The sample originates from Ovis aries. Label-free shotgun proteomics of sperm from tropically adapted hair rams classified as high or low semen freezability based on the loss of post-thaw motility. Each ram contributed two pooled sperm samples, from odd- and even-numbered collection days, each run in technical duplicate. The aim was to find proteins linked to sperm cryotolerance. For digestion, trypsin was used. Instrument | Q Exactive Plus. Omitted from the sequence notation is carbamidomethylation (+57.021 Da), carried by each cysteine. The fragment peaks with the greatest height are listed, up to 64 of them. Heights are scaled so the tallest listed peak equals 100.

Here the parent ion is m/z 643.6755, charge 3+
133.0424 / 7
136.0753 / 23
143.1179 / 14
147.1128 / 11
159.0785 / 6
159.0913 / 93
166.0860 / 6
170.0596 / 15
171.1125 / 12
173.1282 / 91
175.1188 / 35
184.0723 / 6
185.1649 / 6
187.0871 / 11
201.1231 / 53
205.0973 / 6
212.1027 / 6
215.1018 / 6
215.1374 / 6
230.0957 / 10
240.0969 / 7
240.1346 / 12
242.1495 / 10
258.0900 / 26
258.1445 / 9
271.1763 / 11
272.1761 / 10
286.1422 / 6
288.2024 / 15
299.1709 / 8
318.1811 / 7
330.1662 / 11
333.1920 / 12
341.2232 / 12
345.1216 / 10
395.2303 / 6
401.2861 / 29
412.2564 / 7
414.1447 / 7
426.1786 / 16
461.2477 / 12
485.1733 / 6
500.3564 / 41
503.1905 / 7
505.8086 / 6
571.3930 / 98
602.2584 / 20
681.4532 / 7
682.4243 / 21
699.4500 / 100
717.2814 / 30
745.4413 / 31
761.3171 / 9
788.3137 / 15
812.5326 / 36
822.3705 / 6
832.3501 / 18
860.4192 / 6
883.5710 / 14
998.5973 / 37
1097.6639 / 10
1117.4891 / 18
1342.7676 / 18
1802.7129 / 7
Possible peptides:
1. SLEPCSSAVDALQAVLIR (confidence 99%)
Mods: only the fixed ones
Formula: C82H141N23O28S
Calculated monoisotopic mass: 1928.0037 Da
Intensity explained: 67%
Bond coverage: 14 of 17
Neutral mass: 1928.005 Da
Peak labels: y_1 175.12, y_2 288.20, y_3 401.29, y_4 500.36, y_5 571.39, y_6 699.45, y_7 812.53, y_8 883.57, y_9 998.60, y_10 1097.66, y_13 1342.77, b_2 201.12, b_3 330.17, b_7 761.32, b_8 832.35, b_11 1117.49, y_2-NH3 271.18, y_6-NH3 682.42, a_2 173.13, int. AV-CO 143.12, int. AV 171.11, int. VD 215.10, int. PC-CO 230.10, int. SAV-H2O 240.13, int. LQ 242.15, int. PC 258.09, int. SAV 258.14, int. QAV 299.17, int. PCS 345.12, int. LQAV 412.26, int. PCSSA 503.19, int. PCSSAV 602.26, imm. C(cam) 133.04